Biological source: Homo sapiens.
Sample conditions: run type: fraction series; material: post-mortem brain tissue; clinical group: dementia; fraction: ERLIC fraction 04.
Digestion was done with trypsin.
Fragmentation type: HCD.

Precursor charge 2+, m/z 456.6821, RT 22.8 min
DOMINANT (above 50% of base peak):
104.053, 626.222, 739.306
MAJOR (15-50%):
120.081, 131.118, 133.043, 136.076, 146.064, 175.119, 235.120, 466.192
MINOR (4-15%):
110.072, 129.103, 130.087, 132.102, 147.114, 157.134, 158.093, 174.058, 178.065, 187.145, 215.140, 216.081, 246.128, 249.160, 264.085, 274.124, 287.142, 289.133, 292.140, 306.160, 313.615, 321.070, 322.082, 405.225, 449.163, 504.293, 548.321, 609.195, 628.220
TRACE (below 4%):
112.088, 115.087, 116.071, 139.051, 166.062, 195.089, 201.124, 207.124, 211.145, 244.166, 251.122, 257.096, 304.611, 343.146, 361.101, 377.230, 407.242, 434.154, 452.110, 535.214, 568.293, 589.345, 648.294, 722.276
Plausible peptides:
#1 [Acetyl]-MLC[Carbamidomethyl]C[Carbamidomethyl]MR, 99%
Theoretical neutral mass: 911.3486 Da
Precursor mass error: +1.2 ppm
Explained intensity: 62%
Bonds covered: 5 of 5
Protein match: Neuromodulin (GAP43, P17677)
Peaks accounted for: 175.119 -> y1, 306.160 -> y2, 466.192 -> y3, 626.222 -> y4, 313.615 -> y4++, 739.306 -> y5, 174.058 -> b1, 287.142 -> b2, 158.093 -> y1-NH3, 289.133 -> y2-NH3, 449.163 -> y3-NH3, 609.195 -> y4-NH3, 722.276 -> y5-NH3, 146.064 -> a1, 246.128 -> int(LC[Carbamidomethyl]-CO), 274.124 -> int(LC[Carbamidomethyl]), 321.070 -> int(C[Carbamidomethyl]C[Carbamidomethyl]), 434.154 -> int(LC[Carbamidomethyl]C[Carbamidomethyl]), 452.110 -> int(C[Carbamidomethyl]C[Carbamidomethyl]M), 104.053 -> imm. M, 112.088 -> imm. R-NH3, 133.043 -> imm. C(cam)